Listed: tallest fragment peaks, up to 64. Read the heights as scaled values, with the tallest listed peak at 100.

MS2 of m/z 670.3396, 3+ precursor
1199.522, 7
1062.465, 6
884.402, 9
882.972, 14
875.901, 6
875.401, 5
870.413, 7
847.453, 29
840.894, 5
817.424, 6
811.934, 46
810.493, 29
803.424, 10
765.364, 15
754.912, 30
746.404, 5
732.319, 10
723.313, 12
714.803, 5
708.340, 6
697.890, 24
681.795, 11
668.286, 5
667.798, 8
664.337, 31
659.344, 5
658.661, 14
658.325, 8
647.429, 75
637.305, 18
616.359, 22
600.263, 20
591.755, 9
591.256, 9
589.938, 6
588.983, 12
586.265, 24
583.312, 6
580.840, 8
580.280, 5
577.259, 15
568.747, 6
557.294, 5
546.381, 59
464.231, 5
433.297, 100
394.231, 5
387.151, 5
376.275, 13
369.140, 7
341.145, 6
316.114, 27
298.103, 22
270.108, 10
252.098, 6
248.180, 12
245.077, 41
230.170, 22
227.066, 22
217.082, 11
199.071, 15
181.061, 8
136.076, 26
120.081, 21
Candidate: EDAANNYARGHYTIGK[TMT6plex] (fairly high, 90%)
PTMs: a TMT 6/10/11-plex tag on K16
Calculated monoisotopic mass: 2007.9965 Da
Explained intensity: 74%
Bond coverage: 13 of 15
Order not fixed by the main ion series: E1-D2, R9-G10
Peak annotations: 433.297 is y2; 647.429 is y4; 546.381 is y3; 811.934 is y12^2; 245.077 is b2; 664.337 is precursor-H2O^3; 754.912 is y11^2; 810.493 is y5; 847.453 is y13^2; 316.114 is b3; 136.076 is imm Y; 697.890 is y10^2; 298.103 is b3-H2O; 227.066 is b2-H2O; 616.359 is y9^2; 230.170 is tag ion; 600.263 is b11^2; 882.972 is y14^2; 376.275 is y1; 723.313 is b13-H2O^2; 588.983 is y14^3; 217.082 is a2; 681.795 is b12^2; 803.424 is y12-NH3^2; 732.319 is b13^2; 591.755 is b11-NH3^2; 591.256 is b11-H2O^2; 580.840 is y8^2; 1199.522 is b11; 369.140 is b4-H2O; 1062.465 is b10; 746.404 is y11-NH3^2; 387.151 is b4

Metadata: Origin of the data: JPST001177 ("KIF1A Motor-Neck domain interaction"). Sample origin: Sus scrofa. Proteins were proteolysed with trypsin. The peptide ions were fragmented by HCD; the mass spectrometer was LTQ Orbitrap Velos.